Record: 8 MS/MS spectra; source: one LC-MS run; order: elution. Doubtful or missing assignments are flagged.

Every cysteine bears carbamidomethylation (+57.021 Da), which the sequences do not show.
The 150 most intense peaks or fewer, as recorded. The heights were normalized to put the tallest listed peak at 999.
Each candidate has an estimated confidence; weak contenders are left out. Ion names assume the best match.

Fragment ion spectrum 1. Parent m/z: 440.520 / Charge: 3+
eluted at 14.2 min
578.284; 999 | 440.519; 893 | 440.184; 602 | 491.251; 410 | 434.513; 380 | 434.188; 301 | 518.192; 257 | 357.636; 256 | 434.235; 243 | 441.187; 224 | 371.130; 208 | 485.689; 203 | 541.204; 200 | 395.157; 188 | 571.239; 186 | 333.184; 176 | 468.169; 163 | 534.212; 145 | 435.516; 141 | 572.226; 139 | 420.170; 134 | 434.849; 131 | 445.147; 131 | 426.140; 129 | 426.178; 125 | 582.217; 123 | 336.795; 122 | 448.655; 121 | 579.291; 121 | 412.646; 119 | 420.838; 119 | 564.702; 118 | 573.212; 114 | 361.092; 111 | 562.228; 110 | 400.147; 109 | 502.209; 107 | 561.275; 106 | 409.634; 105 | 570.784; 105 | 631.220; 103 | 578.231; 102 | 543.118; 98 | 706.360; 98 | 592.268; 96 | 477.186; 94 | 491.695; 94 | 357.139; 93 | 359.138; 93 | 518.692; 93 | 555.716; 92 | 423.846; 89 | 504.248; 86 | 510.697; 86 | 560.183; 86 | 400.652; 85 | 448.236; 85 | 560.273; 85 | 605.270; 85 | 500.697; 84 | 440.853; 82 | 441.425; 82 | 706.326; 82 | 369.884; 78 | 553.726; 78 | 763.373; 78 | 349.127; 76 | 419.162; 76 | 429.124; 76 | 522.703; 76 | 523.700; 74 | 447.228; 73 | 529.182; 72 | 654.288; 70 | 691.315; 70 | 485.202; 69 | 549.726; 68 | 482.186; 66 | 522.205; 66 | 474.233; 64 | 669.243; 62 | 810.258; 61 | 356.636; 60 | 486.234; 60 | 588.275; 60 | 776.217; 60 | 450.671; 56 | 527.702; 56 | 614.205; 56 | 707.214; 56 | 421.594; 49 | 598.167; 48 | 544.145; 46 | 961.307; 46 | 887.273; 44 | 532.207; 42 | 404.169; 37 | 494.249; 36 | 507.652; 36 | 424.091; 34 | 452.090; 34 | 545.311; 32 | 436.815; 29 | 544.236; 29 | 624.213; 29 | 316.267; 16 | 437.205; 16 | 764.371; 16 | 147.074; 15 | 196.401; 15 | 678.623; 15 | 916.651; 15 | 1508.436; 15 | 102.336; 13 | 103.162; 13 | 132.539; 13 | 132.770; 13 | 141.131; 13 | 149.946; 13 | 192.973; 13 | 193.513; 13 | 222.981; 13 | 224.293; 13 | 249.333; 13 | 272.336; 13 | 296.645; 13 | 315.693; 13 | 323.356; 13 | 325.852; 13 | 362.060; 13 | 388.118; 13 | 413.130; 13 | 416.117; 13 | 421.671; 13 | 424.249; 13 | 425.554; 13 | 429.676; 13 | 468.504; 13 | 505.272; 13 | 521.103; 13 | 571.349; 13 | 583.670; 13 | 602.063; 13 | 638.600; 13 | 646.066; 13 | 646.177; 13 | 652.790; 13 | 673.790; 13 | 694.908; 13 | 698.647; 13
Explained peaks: none made
Leading candidate: no peptide assigned

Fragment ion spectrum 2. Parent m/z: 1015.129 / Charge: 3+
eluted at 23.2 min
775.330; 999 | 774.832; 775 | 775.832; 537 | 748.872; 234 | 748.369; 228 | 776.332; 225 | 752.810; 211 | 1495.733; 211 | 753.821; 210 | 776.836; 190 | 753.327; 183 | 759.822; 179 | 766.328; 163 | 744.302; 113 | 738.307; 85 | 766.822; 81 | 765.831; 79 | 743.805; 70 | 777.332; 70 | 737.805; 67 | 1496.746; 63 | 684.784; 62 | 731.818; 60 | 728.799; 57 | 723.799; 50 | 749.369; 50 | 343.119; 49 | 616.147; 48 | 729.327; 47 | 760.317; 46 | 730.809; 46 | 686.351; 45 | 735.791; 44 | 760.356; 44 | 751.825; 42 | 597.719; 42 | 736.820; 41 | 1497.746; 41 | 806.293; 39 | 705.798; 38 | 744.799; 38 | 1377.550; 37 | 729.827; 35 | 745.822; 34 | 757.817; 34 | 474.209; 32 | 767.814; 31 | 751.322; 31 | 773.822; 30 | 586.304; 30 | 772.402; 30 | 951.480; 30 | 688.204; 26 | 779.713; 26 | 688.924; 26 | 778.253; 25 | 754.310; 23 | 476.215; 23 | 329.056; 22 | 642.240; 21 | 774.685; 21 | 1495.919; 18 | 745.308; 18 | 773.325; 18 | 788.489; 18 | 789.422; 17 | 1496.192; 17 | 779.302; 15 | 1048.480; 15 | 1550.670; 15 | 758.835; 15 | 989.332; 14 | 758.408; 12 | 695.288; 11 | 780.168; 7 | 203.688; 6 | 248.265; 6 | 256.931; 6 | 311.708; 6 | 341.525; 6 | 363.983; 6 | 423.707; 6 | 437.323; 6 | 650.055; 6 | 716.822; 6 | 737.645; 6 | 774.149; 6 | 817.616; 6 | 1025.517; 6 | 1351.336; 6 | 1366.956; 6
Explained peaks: none made
Leading candidate: not identified

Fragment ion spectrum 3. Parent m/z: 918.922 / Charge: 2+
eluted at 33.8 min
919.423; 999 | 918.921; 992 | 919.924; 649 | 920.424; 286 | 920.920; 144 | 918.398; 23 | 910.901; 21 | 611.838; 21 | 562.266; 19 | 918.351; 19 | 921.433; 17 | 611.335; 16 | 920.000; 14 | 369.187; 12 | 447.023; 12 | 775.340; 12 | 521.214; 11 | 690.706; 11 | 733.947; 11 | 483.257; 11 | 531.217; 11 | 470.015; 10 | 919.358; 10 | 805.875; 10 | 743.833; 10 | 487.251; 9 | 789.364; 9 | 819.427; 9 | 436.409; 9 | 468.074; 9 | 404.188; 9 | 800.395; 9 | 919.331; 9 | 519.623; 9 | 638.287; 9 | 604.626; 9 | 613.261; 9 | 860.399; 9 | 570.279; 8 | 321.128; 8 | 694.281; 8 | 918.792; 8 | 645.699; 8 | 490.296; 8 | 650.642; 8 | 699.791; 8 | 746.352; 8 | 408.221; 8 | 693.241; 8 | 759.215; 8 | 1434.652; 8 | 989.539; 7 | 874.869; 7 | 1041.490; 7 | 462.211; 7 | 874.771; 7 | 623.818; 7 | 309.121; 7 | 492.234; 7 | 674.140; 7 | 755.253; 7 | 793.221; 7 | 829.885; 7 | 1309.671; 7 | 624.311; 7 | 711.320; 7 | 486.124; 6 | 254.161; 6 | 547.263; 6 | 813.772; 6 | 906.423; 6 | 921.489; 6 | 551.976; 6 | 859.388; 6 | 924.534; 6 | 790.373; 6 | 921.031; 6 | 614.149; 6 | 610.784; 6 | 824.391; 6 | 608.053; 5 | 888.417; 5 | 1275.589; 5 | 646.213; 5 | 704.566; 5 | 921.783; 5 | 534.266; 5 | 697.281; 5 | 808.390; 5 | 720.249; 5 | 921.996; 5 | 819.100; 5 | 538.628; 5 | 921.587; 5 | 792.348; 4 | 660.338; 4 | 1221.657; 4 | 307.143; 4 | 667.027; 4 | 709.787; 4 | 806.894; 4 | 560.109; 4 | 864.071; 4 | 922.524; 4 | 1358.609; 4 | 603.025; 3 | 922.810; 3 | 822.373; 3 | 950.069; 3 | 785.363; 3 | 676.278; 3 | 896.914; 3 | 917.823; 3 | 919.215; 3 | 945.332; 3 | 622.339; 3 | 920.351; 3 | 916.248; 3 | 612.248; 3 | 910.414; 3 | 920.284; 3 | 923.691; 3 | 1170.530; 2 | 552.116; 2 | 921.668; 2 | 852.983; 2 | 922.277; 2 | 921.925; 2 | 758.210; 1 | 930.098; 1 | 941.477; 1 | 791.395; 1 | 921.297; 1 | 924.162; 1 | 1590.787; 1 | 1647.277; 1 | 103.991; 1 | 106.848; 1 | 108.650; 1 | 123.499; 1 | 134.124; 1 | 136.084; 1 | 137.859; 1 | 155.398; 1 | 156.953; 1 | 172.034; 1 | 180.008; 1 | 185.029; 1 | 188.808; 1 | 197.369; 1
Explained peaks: none made
Leading candidate: no confident match

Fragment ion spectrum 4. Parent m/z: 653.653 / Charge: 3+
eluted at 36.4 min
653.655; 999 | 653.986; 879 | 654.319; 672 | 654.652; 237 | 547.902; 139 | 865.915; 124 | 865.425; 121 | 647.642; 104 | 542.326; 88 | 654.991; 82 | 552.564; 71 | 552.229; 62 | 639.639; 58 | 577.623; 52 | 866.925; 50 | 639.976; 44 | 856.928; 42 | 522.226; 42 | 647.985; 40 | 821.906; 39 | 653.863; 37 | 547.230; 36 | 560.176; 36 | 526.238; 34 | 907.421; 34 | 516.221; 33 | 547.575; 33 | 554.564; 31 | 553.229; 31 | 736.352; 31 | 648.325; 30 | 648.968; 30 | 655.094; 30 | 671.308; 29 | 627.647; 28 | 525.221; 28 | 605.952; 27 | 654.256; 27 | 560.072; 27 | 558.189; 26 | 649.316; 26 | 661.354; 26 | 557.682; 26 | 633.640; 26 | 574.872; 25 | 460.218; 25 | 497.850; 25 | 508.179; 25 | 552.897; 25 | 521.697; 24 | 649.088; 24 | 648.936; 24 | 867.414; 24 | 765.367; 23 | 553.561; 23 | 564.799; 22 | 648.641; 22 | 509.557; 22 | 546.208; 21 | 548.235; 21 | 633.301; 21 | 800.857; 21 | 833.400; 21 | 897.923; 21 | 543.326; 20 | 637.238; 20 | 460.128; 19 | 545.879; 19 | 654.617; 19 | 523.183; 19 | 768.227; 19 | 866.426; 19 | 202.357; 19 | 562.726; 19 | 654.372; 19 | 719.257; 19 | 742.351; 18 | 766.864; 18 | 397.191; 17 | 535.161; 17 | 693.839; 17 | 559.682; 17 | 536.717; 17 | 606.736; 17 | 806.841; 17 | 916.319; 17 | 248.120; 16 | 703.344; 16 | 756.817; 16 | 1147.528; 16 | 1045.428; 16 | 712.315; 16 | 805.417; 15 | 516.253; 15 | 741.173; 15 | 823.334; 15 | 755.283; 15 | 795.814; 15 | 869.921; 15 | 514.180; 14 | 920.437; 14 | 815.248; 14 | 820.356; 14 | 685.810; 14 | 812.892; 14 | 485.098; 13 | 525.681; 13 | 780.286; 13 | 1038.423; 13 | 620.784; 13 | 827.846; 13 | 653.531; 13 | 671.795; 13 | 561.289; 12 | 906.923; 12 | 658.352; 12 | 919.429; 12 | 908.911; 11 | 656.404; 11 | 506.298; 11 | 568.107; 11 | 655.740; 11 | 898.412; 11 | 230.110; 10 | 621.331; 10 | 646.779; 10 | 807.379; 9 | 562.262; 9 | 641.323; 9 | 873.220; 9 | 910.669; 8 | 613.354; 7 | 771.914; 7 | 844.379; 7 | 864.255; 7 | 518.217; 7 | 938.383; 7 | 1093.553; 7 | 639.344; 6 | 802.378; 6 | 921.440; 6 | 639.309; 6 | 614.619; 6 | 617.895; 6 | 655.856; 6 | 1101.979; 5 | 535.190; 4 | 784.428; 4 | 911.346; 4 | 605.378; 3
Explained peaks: none made
Leading candidate: unassigned

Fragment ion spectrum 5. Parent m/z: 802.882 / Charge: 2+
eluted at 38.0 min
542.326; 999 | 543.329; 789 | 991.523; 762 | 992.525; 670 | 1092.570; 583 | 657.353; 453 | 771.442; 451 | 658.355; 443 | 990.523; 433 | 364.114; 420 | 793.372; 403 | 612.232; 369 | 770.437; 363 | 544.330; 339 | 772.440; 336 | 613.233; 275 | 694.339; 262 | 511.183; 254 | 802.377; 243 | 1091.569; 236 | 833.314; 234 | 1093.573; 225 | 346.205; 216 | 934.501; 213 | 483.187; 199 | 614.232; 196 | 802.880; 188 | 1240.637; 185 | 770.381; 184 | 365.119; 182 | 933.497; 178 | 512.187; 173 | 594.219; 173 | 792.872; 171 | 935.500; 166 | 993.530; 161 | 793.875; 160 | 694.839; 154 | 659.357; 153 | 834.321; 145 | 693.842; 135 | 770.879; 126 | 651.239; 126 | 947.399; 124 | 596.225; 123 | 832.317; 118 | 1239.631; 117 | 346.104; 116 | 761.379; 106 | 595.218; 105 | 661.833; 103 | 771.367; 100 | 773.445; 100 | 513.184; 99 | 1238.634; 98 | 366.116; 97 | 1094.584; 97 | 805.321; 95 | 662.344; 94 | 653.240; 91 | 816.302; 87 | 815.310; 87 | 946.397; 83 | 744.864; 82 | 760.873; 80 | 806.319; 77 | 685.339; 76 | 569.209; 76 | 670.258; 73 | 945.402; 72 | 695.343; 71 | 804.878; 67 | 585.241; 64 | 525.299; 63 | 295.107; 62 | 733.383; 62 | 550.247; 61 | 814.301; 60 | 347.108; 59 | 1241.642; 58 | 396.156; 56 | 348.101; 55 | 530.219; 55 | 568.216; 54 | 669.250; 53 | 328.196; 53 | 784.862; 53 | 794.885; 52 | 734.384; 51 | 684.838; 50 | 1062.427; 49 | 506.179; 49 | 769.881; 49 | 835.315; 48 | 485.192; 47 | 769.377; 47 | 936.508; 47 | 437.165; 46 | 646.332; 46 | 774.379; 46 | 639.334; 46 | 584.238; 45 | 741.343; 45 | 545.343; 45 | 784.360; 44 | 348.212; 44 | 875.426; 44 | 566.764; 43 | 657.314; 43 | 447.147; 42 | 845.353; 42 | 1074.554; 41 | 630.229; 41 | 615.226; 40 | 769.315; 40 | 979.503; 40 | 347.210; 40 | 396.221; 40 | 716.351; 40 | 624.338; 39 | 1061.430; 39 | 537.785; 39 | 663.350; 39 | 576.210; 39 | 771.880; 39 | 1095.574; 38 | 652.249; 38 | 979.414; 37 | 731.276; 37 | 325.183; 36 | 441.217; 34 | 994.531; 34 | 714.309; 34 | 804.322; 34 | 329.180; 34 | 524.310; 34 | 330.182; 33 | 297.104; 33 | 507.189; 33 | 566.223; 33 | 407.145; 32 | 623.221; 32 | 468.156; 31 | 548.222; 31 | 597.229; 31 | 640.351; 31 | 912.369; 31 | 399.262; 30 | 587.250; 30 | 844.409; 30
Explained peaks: none made
Leading candidate: unassigned
Part of the spectrum fits: DTM(ox)FTGYLDPVQAK (2+, m/z 801.38): y3 at 346.205 | b3 at 364.114 | b4 at 511.183 | y5 at 542.326 | b5 at 612.232 | y6 at 657.353 | b6 at 669.250 | y7 at 770.437 | b7 at 832.317 | b8 at 945.402 | y9 at 990.523 | y10 at 1091.569 | y11 at 1238.634

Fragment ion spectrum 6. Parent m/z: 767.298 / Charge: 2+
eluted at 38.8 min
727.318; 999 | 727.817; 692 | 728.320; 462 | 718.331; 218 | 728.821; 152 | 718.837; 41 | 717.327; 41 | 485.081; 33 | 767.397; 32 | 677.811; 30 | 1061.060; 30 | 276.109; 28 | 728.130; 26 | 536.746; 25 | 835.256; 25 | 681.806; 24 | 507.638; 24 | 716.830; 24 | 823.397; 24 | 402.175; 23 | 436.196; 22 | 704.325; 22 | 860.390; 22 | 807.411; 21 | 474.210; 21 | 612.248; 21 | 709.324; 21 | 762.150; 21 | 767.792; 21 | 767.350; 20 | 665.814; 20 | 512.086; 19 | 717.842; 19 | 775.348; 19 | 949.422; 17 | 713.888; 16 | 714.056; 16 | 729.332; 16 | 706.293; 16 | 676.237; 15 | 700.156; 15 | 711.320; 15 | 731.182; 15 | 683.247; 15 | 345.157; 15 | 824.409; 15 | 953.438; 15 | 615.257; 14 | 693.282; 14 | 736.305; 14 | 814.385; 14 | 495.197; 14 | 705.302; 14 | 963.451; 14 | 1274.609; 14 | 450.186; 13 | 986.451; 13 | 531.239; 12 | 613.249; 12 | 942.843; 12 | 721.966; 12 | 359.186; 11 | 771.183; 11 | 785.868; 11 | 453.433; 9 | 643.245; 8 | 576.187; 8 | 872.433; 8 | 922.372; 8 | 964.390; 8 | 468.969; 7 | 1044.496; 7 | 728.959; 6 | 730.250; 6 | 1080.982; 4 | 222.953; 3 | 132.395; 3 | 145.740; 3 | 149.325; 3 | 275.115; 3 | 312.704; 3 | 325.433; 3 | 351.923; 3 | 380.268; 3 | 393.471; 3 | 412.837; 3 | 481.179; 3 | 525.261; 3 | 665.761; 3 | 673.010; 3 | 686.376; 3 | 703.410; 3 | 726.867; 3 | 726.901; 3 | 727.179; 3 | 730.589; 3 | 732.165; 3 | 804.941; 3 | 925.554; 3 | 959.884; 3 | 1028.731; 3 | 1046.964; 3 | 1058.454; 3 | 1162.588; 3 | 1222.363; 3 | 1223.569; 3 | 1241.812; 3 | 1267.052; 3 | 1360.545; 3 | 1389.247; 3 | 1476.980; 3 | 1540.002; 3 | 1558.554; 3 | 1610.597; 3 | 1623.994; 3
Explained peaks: none made
Leading candidate: unknown

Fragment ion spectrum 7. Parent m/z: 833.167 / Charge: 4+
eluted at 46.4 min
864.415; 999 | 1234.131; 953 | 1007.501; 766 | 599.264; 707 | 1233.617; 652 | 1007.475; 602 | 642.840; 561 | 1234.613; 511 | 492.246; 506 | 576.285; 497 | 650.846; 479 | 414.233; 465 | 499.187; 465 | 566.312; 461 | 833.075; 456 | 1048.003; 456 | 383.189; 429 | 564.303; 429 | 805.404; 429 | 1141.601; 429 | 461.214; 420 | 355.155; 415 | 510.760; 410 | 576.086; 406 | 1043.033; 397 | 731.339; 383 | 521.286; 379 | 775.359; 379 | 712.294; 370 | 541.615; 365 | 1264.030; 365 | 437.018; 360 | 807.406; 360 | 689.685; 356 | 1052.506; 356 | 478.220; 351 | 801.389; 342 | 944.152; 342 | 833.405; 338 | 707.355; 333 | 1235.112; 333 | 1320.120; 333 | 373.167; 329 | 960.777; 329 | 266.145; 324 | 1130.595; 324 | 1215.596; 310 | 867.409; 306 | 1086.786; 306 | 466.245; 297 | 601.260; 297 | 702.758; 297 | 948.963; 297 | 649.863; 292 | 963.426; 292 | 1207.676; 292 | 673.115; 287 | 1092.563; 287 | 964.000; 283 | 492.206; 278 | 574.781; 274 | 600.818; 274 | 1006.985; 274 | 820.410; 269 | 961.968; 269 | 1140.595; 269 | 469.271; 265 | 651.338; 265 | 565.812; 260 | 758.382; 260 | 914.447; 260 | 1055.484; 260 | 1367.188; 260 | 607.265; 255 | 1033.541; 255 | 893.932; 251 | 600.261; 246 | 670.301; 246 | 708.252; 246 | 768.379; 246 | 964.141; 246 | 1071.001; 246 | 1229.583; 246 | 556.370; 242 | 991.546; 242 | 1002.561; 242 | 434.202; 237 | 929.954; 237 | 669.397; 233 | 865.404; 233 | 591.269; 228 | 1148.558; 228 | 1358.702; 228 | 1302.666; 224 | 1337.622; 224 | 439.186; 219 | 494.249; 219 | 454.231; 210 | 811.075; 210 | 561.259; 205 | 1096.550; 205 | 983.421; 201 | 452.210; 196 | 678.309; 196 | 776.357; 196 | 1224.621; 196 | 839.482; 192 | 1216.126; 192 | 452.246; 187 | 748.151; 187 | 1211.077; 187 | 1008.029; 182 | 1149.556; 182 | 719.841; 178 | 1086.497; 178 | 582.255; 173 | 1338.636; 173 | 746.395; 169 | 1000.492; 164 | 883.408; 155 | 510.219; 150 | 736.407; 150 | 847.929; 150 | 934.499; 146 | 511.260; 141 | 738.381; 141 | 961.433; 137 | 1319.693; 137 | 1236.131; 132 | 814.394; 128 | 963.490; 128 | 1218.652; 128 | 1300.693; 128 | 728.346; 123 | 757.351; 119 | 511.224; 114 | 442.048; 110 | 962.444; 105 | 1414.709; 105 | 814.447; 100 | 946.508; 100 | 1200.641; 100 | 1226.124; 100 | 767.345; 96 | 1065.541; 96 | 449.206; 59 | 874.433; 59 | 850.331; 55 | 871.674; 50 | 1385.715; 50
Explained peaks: y4-H2O at 355.155 | y4 at 373.167 | b5-NH3 at 452.246 | b5 at 469.271 | y6 at 599.264 | y7 at 670.301 | y8 at 767.345 | b9 at 839.482 | y9 at 864.415 | y20-H2O++ at 948.963 | b10 at 1002.561 | b22-H2O++ at 1033.541 | y22-H2O++ at 1048.003 | b12 at 1130.595 | b24++ at 1140.595 | b13-NH3 at 1200.641 | b26-H2O++ at 1224.621 | b26++ at 1233.617 | b14-H2O at 1300.693 | y28-NH3++ at 1337.622 | b30++ at 1414.709
Leading candidate: QGLGLIGSLYGASTPEGKPGEAPVGEPPAPEPDAA
How sure: 60%
Alternatives: none

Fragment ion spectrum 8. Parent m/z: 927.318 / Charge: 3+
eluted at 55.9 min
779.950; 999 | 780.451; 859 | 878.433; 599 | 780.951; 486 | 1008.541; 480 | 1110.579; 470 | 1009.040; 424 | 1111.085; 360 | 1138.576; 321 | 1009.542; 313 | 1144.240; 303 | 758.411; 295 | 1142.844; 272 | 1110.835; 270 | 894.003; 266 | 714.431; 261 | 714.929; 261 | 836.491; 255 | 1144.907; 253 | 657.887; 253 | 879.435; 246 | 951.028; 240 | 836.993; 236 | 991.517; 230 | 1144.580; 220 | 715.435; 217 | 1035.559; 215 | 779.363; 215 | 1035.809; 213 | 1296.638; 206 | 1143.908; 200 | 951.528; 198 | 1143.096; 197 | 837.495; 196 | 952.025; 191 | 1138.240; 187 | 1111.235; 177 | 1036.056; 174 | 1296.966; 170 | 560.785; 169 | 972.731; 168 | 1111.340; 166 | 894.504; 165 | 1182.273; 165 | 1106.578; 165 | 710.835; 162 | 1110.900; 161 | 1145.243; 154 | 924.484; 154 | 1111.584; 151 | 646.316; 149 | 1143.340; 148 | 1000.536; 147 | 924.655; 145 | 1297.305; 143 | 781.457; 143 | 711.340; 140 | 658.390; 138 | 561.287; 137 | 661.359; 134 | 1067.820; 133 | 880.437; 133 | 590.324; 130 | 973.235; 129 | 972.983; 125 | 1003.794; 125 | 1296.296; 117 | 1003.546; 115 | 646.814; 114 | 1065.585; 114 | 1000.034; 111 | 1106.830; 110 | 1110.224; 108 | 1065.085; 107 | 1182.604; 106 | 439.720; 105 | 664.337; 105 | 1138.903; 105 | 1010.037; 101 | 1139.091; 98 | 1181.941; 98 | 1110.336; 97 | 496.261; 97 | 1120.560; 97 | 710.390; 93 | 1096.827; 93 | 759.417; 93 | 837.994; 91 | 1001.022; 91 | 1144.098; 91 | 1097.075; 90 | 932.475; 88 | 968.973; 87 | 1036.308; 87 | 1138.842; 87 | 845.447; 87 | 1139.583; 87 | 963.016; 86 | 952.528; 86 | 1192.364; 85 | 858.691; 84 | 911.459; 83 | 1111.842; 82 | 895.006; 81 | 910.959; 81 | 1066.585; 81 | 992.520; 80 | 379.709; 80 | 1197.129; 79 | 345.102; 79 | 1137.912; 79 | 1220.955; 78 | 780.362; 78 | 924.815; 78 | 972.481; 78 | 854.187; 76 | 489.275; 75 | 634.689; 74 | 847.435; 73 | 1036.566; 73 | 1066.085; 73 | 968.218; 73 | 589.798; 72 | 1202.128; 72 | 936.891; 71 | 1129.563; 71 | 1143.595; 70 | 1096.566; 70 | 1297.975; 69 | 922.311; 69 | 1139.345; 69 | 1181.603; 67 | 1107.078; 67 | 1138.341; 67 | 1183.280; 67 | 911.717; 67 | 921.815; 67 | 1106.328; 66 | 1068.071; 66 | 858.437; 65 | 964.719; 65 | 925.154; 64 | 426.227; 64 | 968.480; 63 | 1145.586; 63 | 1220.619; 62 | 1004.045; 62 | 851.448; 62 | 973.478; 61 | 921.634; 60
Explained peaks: none made
Leading candidate: unidentified

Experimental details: The biological material was derived from Mycobacterium phage Bxb1. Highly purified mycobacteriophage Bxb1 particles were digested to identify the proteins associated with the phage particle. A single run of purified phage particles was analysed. Pelleted phage particles lysed in 5% SDS/TEAB, S-trap trypsin digestion, desalting; nanoElute 2 with Aurora C18 column, 60 min gradient, timsTOF Pro 2 DDA-PASEF. Sample conditions: material: purified phage particles; extract: SDS lysate, S-trap tryptic digest. Peptides were generated by digestion with trypsin. The experiment used timsTOF Pro 2 as its mass spectrometer.